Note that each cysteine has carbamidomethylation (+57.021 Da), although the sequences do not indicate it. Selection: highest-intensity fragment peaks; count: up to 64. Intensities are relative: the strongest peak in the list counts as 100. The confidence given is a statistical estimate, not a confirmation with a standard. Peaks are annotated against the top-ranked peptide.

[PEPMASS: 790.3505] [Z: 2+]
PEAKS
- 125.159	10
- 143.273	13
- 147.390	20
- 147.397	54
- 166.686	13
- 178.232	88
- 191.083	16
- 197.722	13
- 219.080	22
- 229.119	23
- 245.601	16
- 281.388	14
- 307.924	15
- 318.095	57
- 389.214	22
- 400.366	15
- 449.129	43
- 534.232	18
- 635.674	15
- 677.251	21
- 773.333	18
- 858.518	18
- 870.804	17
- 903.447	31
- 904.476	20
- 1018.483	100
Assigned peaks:
ion	m/z
y9	1018.483
int. SDD	318.095
b4	449.129
y8	903.447
y3	389.214
b2	219.080
b6	677.251
y7-NH3	773.333
a2	191.083
Top hit: MSDDLDIGNTENQK (90%)
Modifications: none
Elemental formula: C62H102N18O28S
Error: +2.1 ppm
Share of listed intensity explained: 46%
Bonds covered: 5 of 13
Species: Trichoplusia ni
Order not fixed by the main ion series: M1-S2, I7-E11, N12-K14

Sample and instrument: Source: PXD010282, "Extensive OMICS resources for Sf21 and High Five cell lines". The study covers Spodoptera frugiperda and Trichoplusia ni. Experimental condition: strain: High Five; material: cells; extract: tryptic peptides, high pH reversed-phase prefractionated; method: MaxQuant Andromeda peak list, HCD FTMS. The digesting enzyme was trypsin. Charge deconvolution was applied to those fragments whose charge was readable.